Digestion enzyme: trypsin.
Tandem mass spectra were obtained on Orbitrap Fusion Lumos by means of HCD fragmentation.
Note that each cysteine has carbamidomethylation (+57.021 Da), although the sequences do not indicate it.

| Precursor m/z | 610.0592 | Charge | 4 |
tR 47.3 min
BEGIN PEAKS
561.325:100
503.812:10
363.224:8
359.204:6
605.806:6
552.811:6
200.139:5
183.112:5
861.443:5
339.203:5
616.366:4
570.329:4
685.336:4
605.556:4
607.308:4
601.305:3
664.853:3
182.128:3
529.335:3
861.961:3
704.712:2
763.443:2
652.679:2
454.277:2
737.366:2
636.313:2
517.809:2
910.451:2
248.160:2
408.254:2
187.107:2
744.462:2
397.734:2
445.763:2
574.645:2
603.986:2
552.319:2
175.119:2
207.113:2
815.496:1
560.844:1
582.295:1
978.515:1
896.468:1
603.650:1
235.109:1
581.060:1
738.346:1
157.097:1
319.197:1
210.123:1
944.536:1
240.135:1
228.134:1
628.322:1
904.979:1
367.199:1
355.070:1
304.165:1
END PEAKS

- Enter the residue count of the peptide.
  Residues: 23.

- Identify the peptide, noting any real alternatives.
  QVGVFSPARS(+79.97)PGTEEAKSPLATK
How sure: highly likely
Other possibilities: QVGVFS(+79.97)PARSPGTEEAKSPLATK - less likely

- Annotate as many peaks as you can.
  {"a2": 200.14, "b2-H2O": 210.12, "b2": 228.13, "y2": 248.16, "internal-GVF": 304.17, "y3": 319.20, "b4-NH3": 367.20, "y8^2": 408.25, "y5": 529.34, "precursor-H2O^4": 605.56, "precursor-NH3^4": 605.81, "y17^3": 607.31, "y6": 616.37, "y18^3": 636.31, "y13^2": 664.85, "y19^3": 685.34, "y21^3": 737.37, "y7": 744.46, "y8": 815.50, "y18-H3PO4^2": 904.98, "y17^2": 910.45, "y9": 944.54, "y19-H3PO4^2": 978.52}